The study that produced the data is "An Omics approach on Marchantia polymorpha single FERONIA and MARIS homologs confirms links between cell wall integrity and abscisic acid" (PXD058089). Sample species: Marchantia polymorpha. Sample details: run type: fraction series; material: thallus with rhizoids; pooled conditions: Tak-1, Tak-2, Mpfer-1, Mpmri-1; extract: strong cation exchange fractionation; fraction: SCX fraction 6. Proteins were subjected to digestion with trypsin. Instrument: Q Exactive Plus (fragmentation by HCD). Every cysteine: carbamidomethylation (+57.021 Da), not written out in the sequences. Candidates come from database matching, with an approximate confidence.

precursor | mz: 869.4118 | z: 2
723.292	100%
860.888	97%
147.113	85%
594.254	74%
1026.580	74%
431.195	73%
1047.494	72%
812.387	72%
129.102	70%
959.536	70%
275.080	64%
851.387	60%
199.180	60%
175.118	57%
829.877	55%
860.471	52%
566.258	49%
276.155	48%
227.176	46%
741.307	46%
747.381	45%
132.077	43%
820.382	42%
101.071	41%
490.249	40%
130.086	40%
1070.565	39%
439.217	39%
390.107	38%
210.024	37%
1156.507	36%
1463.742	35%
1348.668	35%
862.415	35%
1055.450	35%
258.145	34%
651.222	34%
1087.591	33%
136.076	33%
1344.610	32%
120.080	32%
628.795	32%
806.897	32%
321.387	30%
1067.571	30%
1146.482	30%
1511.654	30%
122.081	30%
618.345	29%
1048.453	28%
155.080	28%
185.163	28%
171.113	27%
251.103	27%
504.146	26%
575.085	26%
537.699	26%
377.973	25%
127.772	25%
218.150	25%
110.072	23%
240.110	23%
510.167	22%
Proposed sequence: NCDNFQVLEKDVEK [99%]
Chemical formula: C73H116N20O27S | Explained intensity: 38% | Cleavages seen: 12 of 13 | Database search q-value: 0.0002 | Protein match: aconitate hydratase (AXG93_1409s1050, A0A176WHX0) | Position in protein: 287-300 | Precursor neutral mass: 1736.809 Da | Order not shown by the fragments: D11-V12
Peak assignments:
101.071	imm. Q
120.080	imm. F
129.102	y1-H2O
130.086	y1-NH3
147.113	y1
258.145	y2-H2O
275.080	b2
276.155	y2
390.107	b3
490.249	y4
504.146	b4
618.345	y5
651.222	b5
747.381	y6
812.387	y13^2+
860.471	y7
860.888	parent-NH3^2+
959.536	y8
1070.565	y9-NH3
1087.591	y9
1463.742	y12